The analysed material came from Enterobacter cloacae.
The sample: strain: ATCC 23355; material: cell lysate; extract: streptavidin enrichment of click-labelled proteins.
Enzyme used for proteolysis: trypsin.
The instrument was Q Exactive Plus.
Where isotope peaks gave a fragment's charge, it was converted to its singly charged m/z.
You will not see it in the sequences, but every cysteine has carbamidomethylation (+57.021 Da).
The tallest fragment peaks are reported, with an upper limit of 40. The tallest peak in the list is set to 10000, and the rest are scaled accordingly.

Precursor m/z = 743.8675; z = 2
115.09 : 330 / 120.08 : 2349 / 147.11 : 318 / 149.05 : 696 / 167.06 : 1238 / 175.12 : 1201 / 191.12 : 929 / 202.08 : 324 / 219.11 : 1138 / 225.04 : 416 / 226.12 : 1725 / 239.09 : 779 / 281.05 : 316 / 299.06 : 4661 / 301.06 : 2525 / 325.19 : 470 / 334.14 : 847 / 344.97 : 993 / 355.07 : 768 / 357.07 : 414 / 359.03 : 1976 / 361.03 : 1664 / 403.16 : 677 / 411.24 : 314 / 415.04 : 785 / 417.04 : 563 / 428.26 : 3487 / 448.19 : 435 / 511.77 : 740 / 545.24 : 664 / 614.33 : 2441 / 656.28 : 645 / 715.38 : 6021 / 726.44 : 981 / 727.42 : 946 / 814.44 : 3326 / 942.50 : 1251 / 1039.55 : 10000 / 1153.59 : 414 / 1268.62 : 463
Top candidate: FADNPQVTGEPGVR
ID confidence: near certain, 99%
Alternatives: none in contention
Mods: none
Elemental formula: C64H99N19O22
Calculated monoisotopic mass: 1485.7212 Da
Mass error: -0.5 ppm
Explained intensity: 63%
Backbone bonds with an ion: 9 of 13
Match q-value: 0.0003
Source protein: diguanylate cyclase (HWQ14_16480, A0A7H8UHJ9)
Location: 98-111
Species: Enterobacter cloacae
Neutral mass: 1485.720 Da
Stretches of unproven order: F1-A2, G9-E10, P11-V13
What each peak is:
imm F: 120.08
y1: 175.12
a2: 191.12
b2: 219.11
internal PQ: 226.12
internal PQV: 325.19
b3: 334.14
y4-NH3: 411.24
y4: 428.26
b4: 448.19
y10-NH3(2+): 511.77
b5: 545.24
y6: 614.33
y7: 715.38
y8: 814.44
y9: 942.50
y10: 1039.55
y11: 1153.59
y12: 1268.62